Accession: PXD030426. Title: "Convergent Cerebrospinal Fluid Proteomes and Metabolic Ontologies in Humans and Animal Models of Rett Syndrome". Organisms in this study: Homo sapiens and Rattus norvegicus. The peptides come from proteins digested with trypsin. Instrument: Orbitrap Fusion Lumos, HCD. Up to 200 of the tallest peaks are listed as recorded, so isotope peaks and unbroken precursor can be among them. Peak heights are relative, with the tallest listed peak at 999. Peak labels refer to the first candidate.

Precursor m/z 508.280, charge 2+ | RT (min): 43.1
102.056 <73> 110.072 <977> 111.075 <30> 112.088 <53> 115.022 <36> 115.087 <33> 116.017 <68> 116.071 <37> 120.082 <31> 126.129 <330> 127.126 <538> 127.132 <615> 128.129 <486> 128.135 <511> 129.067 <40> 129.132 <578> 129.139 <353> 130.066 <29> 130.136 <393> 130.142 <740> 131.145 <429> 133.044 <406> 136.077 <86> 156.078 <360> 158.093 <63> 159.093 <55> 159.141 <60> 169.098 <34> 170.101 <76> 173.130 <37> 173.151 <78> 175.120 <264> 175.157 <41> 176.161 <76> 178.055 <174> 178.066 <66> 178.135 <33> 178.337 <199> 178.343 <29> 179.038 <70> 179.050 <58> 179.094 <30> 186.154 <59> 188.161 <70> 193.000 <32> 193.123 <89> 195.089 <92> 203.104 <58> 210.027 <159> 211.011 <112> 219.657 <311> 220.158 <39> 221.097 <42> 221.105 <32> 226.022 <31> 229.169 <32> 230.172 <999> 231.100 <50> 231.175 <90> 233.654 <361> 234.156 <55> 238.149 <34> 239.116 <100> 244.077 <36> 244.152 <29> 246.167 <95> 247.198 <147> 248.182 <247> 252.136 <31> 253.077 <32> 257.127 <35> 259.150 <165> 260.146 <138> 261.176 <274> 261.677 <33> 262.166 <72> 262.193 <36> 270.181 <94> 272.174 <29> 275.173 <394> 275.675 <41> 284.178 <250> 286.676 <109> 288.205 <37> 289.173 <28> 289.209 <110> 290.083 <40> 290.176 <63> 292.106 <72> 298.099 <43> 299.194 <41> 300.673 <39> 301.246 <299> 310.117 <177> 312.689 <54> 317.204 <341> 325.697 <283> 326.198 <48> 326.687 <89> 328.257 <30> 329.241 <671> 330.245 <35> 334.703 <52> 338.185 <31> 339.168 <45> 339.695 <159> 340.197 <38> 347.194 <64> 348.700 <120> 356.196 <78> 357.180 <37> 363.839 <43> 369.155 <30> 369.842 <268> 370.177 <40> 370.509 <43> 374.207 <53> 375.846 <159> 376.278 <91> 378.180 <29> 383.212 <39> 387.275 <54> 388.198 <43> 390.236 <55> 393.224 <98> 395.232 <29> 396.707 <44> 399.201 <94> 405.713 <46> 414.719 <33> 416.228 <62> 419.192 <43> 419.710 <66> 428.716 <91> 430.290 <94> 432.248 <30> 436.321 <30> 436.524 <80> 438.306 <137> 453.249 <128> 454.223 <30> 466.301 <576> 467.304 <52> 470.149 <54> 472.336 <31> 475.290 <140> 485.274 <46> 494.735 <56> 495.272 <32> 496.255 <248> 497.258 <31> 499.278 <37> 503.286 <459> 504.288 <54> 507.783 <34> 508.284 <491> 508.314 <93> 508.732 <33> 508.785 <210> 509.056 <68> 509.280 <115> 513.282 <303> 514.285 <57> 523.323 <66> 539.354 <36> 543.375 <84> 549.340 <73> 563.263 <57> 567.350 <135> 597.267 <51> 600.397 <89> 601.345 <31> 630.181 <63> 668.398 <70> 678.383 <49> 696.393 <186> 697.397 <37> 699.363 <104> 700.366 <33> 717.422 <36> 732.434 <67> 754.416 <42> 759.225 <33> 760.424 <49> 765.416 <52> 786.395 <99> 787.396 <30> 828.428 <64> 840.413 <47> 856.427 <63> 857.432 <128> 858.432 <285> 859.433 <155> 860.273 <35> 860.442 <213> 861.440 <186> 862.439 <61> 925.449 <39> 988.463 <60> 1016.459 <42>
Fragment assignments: 175.120 y1 +R | 416.228 y4 +PGS | 513.282 y5 +P | 699.363 y6 +W | 317.204 b1 +(tmt)-S | 503.286 b2 +W | 754.416 b5 +PPG | 158.093 y1-NH3 | 399.201 y4-NH3 | 495.272 y5-H2O | 496.255 y5-NH3 | 485.274 b2-H2O | 289.209 a1 | 475.290 a2 | 499.278 precursor-H2O^2 | 508.284 precursor^2 | 112.088 imm. R-NH3 | 159.093 imm. W | 230.172 intact tag | 126.129 tag reporter | 127.126 tag reporter | 127.132 tag reporter | 128.129 tag reporter | 128.135 tag reporter | 129.132 tag reporter | 129.139 tag reporter | 130.136 tag reporter | 130.142 tag reporter | 131.145 tag reporter | 231.175 intact tag M+1 | 497.258 y5-NH3 M+1 | 504.288 b2 M+1 | 508.785 precursor^2 M+1 | 514.285 y5 M+1 | 700.366 y6 M+1
Candidate peptides: {"(tmt)-SWPPGSR": "good, 90%"}
Elemental formula: C43[13C]4H71N12[15N]O12; Calculated mass: 1014.5450 Da; Cleavages seen: 5 of 6; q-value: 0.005; Protein: Amyloid beta precursor like protein 1 (APLP1, P51693); Residues: 230-236; Taxon: Homo sapiens; Precursor neutral mass: 1014.545 Da